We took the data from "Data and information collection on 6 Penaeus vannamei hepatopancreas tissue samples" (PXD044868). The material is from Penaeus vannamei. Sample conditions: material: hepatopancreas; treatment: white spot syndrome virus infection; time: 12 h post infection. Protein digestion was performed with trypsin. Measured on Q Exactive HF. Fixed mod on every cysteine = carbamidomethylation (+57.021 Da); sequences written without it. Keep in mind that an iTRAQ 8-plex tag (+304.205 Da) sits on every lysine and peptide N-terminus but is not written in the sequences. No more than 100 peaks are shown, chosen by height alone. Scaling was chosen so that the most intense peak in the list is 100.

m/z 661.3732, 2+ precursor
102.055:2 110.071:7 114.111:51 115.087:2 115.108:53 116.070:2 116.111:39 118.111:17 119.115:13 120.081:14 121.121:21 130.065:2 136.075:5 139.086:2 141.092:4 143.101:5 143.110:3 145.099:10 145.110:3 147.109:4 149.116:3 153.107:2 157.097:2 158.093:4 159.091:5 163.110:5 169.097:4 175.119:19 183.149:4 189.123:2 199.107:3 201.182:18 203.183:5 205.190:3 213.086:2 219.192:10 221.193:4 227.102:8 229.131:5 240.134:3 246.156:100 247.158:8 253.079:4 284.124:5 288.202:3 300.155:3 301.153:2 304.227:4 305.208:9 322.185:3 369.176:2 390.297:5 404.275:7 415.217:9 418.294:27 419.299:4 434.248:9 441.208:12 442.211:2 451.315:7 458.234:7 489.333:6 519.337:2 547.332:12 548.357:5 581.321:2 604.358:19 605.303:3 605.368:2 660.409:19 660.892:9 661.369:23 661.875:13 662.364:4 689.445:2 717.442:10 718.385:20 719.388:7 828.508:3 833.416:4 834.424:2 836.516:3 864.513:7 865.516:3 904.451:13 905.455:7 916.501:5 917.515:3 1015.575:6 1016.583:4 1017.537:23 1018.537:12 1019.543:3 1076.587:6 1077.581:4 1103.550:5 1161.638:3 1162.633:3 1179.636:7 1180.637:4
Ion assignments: 175.119: y1+, 246.156: y2+, 458.234: y4+, 605.303: y5+, 718.385: y6+, 833.416: y7+, 904.451: y8+, 418.294: b1+, 489.333: b2+, 604.358: b3+, 717.442: b4+, 864.513: b5+, 1076.587: b7+, 158.093: y1-NH3+, 229.131: y2-NH3+, 441.208: y4-NH3+, 390.297: a1+, 689.445: a4+, 836.516: a5+, 661.369: p++, 213.086: int. PD, 284.124: int. PDA, 300.155: int. ADL, 114.111: tag reporter, 115.108: tag reporter, 116.111: tag reporter, 118.111: tag reporter, 119.115: tag reporter, 121.121: tag reporter, 247.158: y2+ 13C, 419.299: b1+ 13C, 442.211: y4-NH3+ 13C, 661.875: p++ 13C, 719.388: y6+ 13C, 834.424: y7+ 13C, 865.516: b5+ 13C, 905.455: y8+ 13C, 1077.581: b7+ 13C
Assignment: LADLFPDAR - 99%
Molecular formula: C53[13C]7H96N15[15N]O17; Error: -2.0 ppm; Bonds covered: 7 of 8; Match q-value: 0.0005; Neutral mass: 1320.732 Da; Order not fixed by the main ion series: P6-D7